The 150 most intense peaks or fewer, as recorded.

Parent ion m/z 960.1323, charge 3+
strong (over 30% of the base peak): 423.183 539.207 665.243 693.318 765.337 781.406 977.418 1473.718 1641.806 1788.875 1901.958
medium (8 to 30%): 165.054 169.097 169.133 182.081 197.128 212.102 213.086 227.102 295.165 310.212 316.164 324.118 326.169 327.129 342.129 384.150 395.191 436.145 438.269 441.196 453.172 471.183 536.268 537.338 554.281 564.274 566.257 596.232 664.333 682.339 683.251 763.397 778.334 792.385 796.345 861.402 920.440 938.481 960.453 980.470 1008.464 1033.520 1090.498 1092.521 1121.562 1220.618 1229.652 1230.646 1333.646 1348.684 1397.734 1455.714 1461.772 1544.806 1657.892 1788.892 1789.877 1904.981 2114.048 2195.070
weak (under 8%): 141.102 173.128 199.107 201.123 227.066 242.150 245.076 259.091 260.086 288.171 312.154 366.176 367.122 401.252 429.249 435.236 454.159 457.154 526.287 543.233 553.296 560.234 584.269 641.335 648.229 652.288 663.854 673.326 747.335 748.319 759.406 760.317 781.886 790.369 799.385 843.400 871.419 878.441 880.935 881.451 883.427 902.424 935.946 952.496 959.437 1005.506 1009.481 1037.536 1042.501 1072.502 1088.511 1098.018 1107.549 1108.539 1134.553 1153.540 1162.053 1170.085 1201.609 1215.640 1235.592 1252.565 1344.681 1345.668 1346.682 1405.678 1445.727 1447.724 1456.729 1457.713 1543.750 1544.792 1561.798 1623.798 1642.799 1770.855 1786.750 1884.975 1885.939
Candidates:
#1 EDPVLQVPTHVEEPAFLPDPNDGSLY	99%
Modified residues: none
Formula: C130H192N30O44
Monoisotopic mass: 2877.3709 Da
Precursor mass error: +1.5 ppm
Backbone bonds with an ion: 15 of 25
Protein: Serine/threonine-protein kinase/endoribonuclease IRE1 (ERN1, O75460)
Location: 58-83
Organism: Homo sapiens
Specificity: one end was not made by the enzyme
Assignments: 141.102 [internal-PA-CO], 169.097 [internal-PA], 169.133 [internal-PV-CO], 173.128 [internal-SL-CO], 182.081 [y1], 197.128 [internal-PV], 199.107 [internal-PT], 201.123 [internal-SL], 212.102 [internal-PN], 213.086 [internal-DP], 227.066 [b2-H2O], 227.102 [internal-EP], 242.150 [internal-LQ], 245.076 [b2], 259.091 [internal-EE], 260.086 [internal-DGS], 295.165 [y2], 310.212 [internal-PVL], 312.154 [internal-DPV], 316.164 [internal-PAF], 324.118 [b3-H2O], 326.169 [internal-LPD], 327.129 [internal-DPN], 342.129 [b3], 366.176 [internal-HVE], 384.150 [internal-PNDG], 423.183 [b4-H2O], 429.249 [internal-PAFL], 435.236 [internal-VPTH], 438.269 [internal-PVLQ], 441.196 [b4], 471.183 [internal-PNDGS], 526.287 [a5], 536.268 [b5-H2O], 537.338 [internal-PVLQV], 539.207 [internal-PDPND], 554.281 [b5], 564.274 [internal-PTHVE], 584.269 [internal-PNDGSL], 596.232 [internal-PDPNDG], 664.333 [b6-H2O], 682.339 [b6], 693.318 [internal-PTHVEE], 747.335 [y7-H2O], 748.319 [y7-NH3], 763.397 [b7-H2O], 765.337 [y7], 781.406 [b7], 977.418 [y9], 1090.498 [y10], 1215.640 [b11], 1344.681 [b12], 1445.727 [a13], 1455.714 [b13-H2O], 1456.729 [b13-H2O M+1], 1473.718 [b13], 1623.798 [b15-H2O], 1641.806 [b15], 1642.799 [b15 M+1], 1770.855 [b16-H2O], 1788.875 [b16], 1789.877 [b16 M+1], 1901.958 [b17], 2114.048 [b19]

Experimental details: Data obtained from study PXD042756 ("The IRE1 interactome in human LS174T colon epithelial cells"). Species sampled: Homo sapiens. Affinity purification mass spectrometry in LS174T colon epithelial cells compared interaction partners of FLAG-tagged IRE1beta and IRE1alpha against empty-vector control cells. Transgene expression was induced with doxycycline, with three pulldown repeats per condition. Experimental condition: strain: LS174T; material: colon epithelial cell line. Digested with trypsin. Spectra were acquired on Q Exactive. Peaks come from MaxQuant's processed lists, in which most multiply charged fragments are given as 1+.